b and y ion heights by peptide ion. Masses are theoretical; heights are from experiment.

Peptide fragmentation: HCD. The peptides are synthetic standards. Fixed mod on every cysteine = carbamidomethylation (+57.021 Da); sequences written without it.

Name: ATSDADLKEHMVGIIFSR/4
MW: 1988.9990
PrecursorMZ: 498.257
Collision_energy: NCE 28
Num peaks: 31
173.092 30 b2+
175.119 9 y1+
205.113 3 y3++
261.655 8 y4++
262.151 16 y2+
375.151 2 b4+
409.219 74 y3+
477.271 8 y12+++
522.303 52 y4+
530.292 4 y9++
534.751 9 b10++
539.292 16 y14+++
577.635 11 y15+++
594.813 4 y10++
600.272 7 b11++
606.645 79 y16+++
640.328 32 y17+++
649.806 4 b12++
658.861 11 y11++
678.317 12 b13++
692.409 100 y6+
715.403 11 y12++
734.859 7 b14++
772.916 17 y13++
791.477 38 y7+
808.435 23 y14++
865.948 20 y15++
909.464 5 y16++
922.518 10 y8+
1059.577 2 y9+
1188.619 2 y10+

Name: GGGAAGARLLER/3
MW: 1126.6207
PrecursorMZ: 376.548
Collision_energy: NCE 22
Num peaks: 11
115.050 12 b2+
172.072 9 b3+
175.119 3 y1+
243.109 5 b4+
314.146 2 b5+
379.238 2 y6++
407.748 49 y7++
443.267 100 y8++
478.785 32 y9++
507.296 92 y10++
535.807 5 y11++

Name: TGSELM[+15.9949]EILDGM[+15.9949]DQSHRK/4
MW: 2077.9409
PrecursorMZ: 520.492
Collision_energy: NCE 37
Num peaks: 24
147.113 33 y1+
159.076 35 b2+
246.108 10 b3+
303.214 25 y2+
328.185 10 y5++
375.151 28 b4+
385.699 12 y6++
440.273 23 y3+
459.217 7 y7++
487.727 73 y8++
488.235 95 b5+
527.305 41 y4+
545.241 84 y9++
601.783 100 y10++
635.271 18 b6+
655.363 49 y5+
658.325 17 y11++
722.846 9 y12++
764.313 32 b7+
770.390 44 y6+
796.364 4 y13++
974.447 9 y8+
1089.474 11 y9+
1202.558 4 y10+

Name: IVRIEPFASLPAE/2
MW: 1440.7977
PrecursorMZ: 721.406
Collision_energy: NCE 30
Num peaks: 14
148.060 1 y1+
219.098 10 y2+
316.150 100 y3+
354.724 2 b6++
428.258 1 b7++
429.234 6 y4+
463.777 3 b8++
482.345 1 b4+
507.293 6 b9++
611.388 10 b5+
855.509 3 b7+
926.546 5 b8+
1013.578 18 b9+
1126.662 71 b10+

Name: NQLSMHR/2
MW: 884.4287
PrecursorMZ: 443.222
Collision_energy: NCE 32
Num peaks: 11
175.119 34 y1+
243.109 41 b2+
265.629 4 y4++
312.178 17 y2+
322.171 2 y5++
356.193 8 b3+
386.200 2 y6++
443.225 22 b4+
530.250 100 y4+
643.334 99 y5+
771.393 3 y6+

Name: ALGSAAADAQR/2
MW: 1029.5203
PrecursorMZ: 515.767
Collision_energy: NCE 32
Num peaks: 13
175.119 6 y1+
185.128 33 b2+
242.150 9 b3+
303.178 2 y2+
329.182 3 b4+
374.215 21 y3+
400.219 2 b5+
489.242 16 y4+
560.279 33 y5+
631.316 48 y6+
702.353 32 y7+
789.385 16 y8+
846.406 100 y9+

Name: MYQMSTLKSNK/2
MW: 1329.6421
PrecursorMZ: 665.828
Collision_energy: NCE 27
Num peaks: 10
147.113 40 y1+
295.111 45 b2+
348.188 60 y3+
423.170 96 b3+
476.283 28 y4+
518.776 84 y9++
600.308 54 y10++
777.446 96 y7+
908.487 100 y8+
1036.546 76 y9+

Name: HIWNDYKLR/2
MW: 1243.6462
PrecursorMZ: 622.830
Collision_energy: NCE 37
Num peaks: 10
175.119 28 y1+
251.150 43 b2+
288.203 6 y2+
416.298 4 y3+
497.759 2 y7++
579.361 37 y4+
694.388 3 y5+
808.431 19 y6+
994.510 100 y7+
1107.595 25 y8+

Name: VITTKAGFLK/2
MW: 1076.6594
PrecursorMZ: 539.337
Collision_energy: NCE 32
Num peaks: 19
147.113 14 y1+
213.160 33 b2+
260.197 5 y2+
314.207 5 b3+
332.213 2 y6++
382.737 4 y7++
407.265 2 y3+
415.255 1 b4+
433.261 39 y8++
464.287 8 y4+
489.803 26 y9++
535.324 19 y5+
614.387 1 b6+
663.419 14 y6+
764.466 22 y7+
818.477 3 b8+
865.514 100 y8+
931.561 2 b9+
978.598 7 y9+

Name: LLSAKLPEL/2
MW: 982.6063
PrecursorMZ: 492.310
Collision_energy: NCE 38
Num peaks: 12
132.102 30 y1+
227.175 27 b2+
261.145 6 y2+
314.207 4 b3+
358.197 100 y3+
385.245 2 b4+
471.281 20 y4+
513.340 25 b5+
599.376 6 y5+
626.424 5 b6+
670.413 3 y6+
757.445 9 y7+

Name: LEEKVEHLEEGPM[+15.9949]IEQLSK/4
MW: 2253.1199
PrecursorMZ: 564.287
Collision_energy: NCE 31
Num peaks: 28
147.113 7 y1+
234.145 12 y2+
243.134 13 b2+
347.229 7 y3+
359.211 2 y6++
372.177 2 b3+
431.882 4 b11+++
433.224 4 b7++
464.233 2 b12+++
475.287 11 y4+
481.255 3 y8++
489.766 2 b8++
513.245 2 b13+++
554.288 7 b9++
604.330 26 y5+
618.809 4 b10++
638.808 6 y11++
647.320 100 b11++
695.846 7 b12++
717.414 25 y6+
728.383 3 b6+
769.364 17 b13++
825.906 2 b14++
864.450 3 y7+
865.441 6 b7+
890.427 1 b15++
978.525 2 b8+
1107.568 1 b9+